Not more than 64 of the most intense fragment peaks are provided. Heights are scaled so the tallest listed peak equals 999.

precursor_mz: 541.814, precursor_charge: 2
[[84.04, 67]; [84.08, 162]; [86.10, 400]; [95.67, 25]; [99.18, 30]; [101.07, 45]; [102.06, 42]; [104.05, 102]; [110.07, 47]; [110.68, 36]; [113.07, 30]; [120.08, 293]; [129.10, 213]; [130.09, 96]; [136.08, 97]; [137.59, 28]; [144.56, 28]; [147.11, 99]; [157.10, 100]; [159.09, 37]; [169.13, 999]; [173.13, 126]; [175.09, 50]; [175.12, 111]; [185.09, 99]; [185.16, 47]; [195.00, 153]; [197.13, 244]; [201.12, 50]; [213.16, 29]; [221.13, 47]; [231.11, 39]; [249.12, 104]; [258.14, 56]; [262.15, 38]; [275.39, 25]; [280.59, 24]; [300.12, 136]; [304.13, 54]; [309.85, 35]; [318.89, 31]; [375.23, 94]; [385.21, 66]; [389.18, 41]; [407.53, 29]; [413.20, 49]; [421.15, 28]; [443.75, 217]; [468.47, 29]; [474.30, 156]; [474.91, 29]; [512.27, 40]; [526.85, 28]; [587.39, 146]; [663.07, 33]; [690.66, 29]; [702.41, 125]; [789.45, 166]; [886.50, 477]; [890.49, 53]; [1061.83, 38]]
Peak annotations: a_2 at 169.13, y_8 at 886.50, imm. L/I at 86.10, b_2 at 197.13, y_8++ at 443.75, y_7 at 789.45, y_4 at 474.30, y_5 at 587.39, int(PSD) at 300.12, int(IS-CO) at 173.13, y_6 at 702.41, y_1 at 175.12, int(PS-CO) at 157.10, int(PS) at 185.09, y_3 at 375.23, b_9-H2O at 890.49, int(IS) at 201.12, int(PSDI) at 413.20, int(IV-CO) at 185.16, int(PSDIV) at 512.27, y_2 at 262.15, int(IV) at 213.16
Top candidate: PVPSDIVISR 0.99
Formula: C48H83N13O15 | Theoretical neutral mass: 1081.6132 Da | Bond coverage: 8 of 9 | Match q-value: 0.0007 | Precursor neutral mass: 1081.613 Da

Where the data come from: The biological source of the sample is Dicentrarchus labrax. Sample details: material: liver; time: 85 days of feeding. Proteins were proteolysed with trypsin. Spectrometer: Q Exactive.